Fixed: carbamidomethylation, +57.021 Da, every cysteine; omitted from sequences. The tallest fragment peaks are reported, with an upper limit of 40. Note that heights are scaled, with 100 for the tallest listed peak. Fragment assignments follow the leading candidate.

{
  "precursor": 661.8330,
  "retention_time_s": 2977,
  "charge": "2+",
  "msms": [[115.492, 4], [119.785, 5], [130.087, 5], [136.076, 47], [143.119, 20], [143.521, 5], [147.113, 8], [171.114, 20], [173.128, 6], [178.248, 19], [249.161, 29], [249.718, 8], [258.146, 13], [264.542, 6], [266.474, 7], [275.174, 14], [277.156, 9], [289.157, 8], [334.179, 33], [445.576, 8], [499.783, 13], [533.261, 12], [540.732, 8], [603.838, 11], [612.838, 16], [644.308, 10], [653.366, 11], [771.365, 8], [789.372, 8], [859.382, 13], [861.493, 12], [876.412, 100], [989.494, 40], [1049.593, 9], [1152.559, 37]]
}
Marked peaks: y1-NH3 = 130.09, immonium Y = 136.08, a2 = 143.12, y1 = 147.11, b2 = 171.11, YL-CO internal = 249.16, y2-NH3 = 258.15, y2 = 275.17, YL internal = 277.16, b3 = 334.18, y4 = 533.26, y6-H2O = 771.37, y6 = 789.37, y7-NH3 = 859.38, y7 = 876.41, y8 = 989.49, y9 = 1152.56
Possible sequences:
- AVYLSQQEEQK, probability 0.99
Formula: C57H91N15O21 | Precursor error: +0.0 ppm | Explained intensity: 71% | Protein's organism: Caenorhabditis elegans | Measured neutral mass: 1321.651 Da

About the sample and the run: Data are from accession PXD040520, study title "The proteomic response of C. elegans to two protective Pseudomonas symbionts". organism=Caenorhabditis elegans. The protease here was trypsin. Data were collected with HCD fragmentation on Orbitrap Fusion Lumos.